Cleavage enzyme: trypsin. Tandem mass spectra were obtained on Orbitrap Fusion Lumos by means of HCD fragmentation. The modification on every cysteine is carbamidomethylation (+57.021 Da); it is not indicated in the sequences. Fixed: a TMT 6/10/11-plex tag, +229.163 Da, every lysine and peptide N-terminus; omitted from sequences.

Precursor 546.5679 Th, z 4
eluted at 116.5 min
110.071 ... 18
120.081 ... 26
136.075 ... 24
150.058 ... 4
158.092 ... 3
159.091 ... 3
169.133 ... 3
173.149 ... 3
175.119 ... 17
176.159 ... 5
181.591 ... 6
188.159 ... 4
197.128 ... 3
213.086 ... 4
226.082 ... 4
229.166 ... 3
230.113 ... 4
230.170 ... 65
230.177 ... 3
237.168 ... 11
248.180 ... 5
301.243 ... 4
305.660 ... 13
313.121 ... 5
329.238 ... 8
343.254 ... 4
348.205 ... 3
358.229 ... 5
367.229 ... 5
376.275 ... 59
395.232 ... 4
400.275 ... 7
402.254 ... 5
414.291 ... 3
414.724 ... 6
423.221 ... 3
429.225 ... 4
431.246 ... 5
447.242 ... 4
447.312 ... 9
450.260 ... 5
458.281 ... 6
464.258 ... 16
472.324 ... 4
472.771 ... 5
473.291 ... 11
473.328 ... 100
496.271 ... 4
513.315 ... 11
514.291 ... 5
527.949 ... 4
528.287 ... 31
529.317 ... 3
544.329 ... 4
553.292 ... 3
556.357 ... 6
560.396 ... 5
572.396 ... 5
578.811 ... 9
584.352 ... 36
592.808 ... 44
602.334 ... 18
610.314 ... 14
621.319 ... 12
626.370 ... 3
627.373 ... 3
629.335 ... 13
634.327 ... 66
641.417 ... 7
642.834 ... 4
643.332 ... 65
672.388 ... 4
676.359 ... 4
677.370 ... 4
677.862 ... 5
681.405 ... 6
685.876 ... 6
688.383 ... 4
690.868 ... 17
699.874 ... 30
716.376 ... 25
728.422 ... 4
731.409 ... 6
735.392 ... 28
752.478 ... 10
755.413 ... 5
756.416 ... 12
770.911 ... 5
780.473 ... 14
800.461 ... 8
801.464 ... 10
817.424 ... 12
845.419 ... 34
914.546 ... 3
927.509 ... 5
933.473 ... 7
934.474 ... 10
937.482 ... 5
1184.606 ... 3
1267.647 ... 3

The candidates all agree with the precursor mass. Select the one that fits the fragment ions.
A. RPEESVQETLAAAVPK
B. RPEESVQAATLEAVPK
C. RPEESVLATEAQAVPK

(A)

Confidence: 0.99
Marked peaks: y1 = 376.275, y2 = 473.328, y2(2+) = 237.168, y3 = 572.396, b5(2+) = 414.724, b6 = 927.509, b6(2+) = 464.258, b7(2+) = 528.287, b8 = 1184.606, b8(2+) = 592.808, b9(2+) = 643.332, b10(2+) = 699.874, b11(2+) = 735.392, b12(2+) = 770.911, b9-H2O = 1267.647, b9-H2O(2+) = 634.327, b10-H2O(2+) = 690.868, precursor(3+) = 728.422, int. VP-CO = 169.133, int. VP = 197.128, whole tag = 230.170